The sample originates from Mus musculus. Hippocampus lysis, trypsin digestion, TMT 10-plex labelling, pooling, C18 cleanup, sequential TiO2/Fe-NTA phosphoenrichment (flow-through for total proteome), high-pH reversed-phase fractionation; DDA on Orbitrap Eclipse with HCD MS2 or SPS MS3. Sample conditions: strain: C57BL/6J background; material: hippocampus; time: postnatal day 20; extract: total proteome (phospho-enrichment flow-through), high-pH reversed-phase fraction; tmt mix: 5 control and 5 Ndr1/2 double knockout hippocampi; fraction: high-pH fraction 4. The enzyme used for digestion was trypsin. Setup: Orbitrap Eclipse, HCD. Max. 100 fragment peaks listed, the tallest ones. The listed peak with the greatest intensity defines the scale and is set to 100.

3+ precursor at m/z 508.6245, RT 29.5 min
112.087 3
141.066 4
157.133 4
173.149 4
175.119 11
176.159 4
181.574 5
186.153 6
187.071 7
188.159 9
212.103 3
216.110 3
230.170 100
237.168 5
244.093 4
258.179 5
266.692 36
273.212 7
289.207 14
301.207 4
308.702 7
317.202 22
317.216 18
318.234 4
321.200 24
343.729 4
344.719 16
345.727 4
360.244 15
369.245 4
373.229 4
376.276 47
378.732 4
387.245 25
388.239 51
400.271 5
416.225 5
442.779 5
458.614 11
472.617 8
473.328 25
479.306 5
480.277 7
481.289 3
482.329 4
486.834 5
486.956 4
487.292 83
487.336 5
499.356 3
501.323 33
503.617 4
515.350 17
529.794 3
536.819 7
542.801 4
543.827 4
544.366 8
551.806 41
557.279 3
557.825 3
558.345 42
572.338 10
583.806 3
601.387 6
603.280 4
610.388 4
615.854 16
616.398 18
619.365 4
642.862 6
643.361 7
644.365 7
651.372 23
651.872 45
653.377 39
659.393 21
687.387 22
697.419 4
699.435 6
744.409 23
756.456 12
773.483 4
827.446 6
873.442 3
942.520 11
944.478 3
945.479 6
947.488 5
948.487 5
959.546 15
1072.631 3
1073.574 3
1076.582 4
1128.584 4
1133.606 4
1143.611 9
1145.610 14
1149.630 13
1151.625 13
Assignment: (tmt)-SAIGEGM(ox)TRK(tmt)
Estimated confidence: 99%
Modified residues: a TMT 6/10/11-plex tag on the N-terminus, oxidation on M7 and a TMT 6/10/11-plex tag on K10; Chemical formula: C58[13C]8H116N16[15N]2O20S; Explained intensity: 51%; Cleavages seen: 9 of 9; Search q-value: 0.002; Order taken from the database: none
Ions assigned: 230.170 is intact tag; 487.292 is precursor-CH4SO^3; 388.239 is b(2); 376.276 is y(1); 558.345 is b(4); 266.692 is y(2)^2; 501.323 is b(3); 473.328 is a(3); 744.409 is b(6); 687.387 is b(5); 317.202 is b(1); 659.393 is a(5); 616.398 is y(3)-NH3; 317.216 is y(3)^2; 515.350 is y(2)-NH3; 360.244 is a(2); 959.546 is y(7)-CH4SO; 289.207 is a(1); 308.702 is y(3)-NH3^2; 827.446 is b(7)-CH4SO; 258.179 is y(2)-NH3^2; 773.483 is y(5)-CH4SO; 244.093 is internal GEG; 873.442 is b(7)-H2O; 112.087 is R-NH3 immonium; 1072.631 is y(8)-CH4SO